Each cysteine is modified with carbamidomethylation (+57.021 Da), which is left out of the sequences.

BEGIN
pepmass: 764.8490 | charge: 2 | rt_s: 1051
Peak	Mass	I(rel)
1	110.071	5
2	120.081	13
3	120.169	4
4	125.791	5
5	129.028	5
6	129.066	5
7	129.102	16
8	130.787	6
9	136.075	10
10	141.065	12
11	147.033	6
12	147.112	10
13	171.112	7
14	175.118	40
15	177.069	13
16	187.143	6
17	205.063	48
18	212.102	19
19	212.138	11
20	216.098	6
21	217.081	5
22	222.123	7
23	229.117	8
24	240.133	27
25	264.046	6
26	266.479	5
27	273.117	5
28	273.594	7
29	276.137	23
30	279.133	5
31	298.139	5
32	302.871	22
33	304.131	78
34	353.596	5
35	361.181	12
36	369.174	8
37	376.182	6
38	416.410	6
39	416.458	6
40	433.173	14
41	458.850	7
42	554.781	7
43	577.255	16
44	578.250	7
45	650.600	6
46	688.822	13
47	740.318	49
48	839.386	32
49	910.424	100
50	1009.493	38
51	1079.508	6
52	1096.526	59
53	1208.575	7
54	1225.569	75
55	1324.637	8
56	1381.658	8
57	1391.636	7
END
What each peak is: [(136.075, "imm. Y"), (141.065, "b2-CH4SO+"), (171.112, "int VA"), (175.118, "y1+"), (177.069, "a2+"), (205.063, "b2+"), (217.081, "int Q(deam)S"), (229.117, "int VQ(deam)"), (240.133, "b3-CH4SO+"), (273.117, "y2-NH3+"), (276.137, "a3+"), (304.131, "b3+"), (361.181, "y3+"), (369.174, "b4-CH4SO+"), (433.173, "b4+"), (577.255, "y5+"), (740.318, "y6+"), (839.386, "y7+"), (910.424, "y8+"), (1009.493, "y9+"), (1079.508, "y10-NH3+"), (1096.526, "y10+"), (1225.569, "y11+"), (1324.637, "y12+"), (1381.658, "y13+")]
ID: M(ox)GVQ(deam)SVAVYSEADR (confident)
PTMs: oxidation on M1 and deamidation on Q4 | Formula: C63H101N17O25S | Theoretical neutral mass: 1527.6875 Da | Precursor mass error: -2.7 ppm | Bonds covered: 11 of 13 | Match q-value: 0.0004 | Species: Mus musculus | Observed mass: 1527.683 Da

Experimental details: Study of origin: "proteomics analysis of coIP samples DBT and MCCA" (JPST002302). The sample derives from Mus musculus. Peptides were produced with trypsin as the protease. The spectra come from Q Exactive, and fragmentation was by HCD.